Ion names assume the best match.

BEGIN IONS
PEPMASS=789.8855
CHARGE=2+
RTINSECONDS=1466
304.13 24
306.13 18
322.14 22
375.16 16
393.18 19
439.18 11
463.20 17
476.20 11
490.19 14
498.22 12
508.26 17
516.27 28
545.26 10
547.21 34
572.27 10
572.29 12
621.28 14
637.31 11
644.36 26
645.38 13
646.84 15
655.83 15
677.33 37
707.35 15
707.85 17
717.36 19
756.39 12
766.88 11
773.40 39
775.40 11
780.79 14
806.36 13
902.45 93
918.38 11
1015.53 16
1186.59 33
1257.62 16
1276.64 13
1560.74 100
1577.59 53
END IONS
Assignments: 304.13: b3-H2O, 306.13: y3, 322.14: b3, 375.16: b4-H2O, 393.18: b4, 490.19: b5-NH3, 516.27: y5, 547.21: b6-NH3, 572.27: b11-NH3²⁺, 644.36: y6, 655.83: y13-H2O²⁺, 677.33: b7, 707.35: b14-H2O²⁺, 707.85: b14-NH3²⁺, 773.40: y7, 806.36: b8, 902.45: y8, 918.38: b9-NH3, 1015.53: y9, 1186.59: y11, 1257.62: y12
Proposed peptide: YSAANGIEEKPISAE
Confidence: confident, 99%
Alternative assignments: -
Molecular formula: C68H107N17O26
Calculated monoisotopic mass: 1577.7573 Da
Mass error: -0.6 ppm
Neutral mass: 1577.756 Da
Order taken from the database: Y1-A3, N5-G6, P11-I12, S13-E15

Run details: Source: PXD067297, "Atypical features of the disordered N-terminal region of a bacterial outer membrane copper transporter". The biological source of the sample is Caulobacter vibrioides NA1000. Experimental condition: strain: NA1000; medium: PYE. Digested with trypsin. The peptides were measured on timsTOF Pro.